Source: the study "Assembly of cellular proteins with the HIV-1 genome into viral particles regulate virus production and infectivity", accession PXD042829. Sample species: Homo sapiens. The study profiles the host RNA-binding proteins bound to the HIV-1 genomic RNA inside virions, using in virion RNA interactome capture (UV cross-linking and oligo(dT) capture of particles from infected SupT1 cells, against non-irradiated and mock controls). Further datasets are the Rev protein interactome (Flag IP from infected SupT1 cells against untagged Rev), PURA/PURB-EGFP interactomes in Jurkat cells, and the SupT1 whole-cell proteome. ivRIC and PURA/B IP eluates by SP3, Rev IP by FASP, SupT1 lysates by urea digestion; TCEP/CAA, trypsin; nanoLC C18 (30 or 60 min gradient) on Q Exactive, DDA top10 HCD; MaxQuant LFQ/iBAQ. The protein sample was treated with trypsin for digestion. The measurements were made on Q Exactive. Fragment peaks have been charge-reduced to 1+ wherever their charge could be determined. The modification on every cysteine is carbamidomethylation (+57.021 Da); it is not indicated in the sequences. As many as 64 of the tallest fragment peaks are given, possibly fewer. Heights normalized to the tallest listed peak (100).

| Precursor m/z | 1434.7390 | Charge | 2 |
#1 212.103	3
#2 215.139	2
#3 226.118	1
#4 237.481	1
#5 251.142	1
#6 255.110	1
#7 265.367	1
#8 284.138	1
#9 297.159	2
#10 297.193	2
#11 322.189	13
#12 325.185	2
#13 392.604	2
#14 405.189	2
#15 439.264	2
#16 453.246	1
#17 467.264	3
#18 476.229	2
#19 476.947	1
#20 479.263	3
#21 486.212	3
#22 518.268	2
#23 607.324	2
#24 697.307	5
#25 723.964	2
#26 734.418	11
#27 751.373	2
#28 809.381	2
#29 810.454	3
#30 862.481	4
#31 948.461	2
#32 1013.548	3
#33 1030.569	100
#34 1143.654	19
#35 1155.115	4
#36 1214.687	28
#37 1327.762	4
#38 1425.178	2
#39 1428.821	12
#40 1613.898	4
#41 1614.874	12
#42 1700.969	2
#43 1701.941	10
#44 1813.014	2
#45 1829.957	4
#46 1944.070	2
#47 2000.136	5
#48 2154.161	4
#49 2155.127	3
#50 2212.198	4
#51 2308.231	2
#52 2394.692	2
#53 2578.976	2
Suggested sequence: GGGGFGAGPGPGGLQSGQ(+0.98)TIALPAQGLIEFR 75%; else GGGGFGAGPGPGGLQ(+0.98)SGQTIALPAQGLIEFR 10%
The doubt is over which residue is modified.
Protein match: Transcriptional regulator protein Pur-beta (PURB, Q96QR8) | Precursor neutral mass: 2867.463 Da
Explained peaks for the leading candidate: 212.103 is int. GPG | 215.139 is int. TI | 226.118 is int. AGP | 297.159 is int. PAQ | 322.189 is y2 | 325.185 is int. PGGL | 453.246 is int. PGGLQ | 467.264 is int. PAQGL | 479.263 is int. PGPGGL | 486.212 is b7-H2O | 697.307 is b10-H2O | 734.418 is y6 | 862.481 is y7 | 1013.548 is y9-NH3 | 1030.569 is y9 | 1143.654 is y10 | 1214.687 is y11 | 1327.762 is y12 | 1428.821 is y13 | 1614.874 is y15 | 1701.941 is y16 | 1829.957 is y17 | 2154.161 is y21 | 2308.231 is y23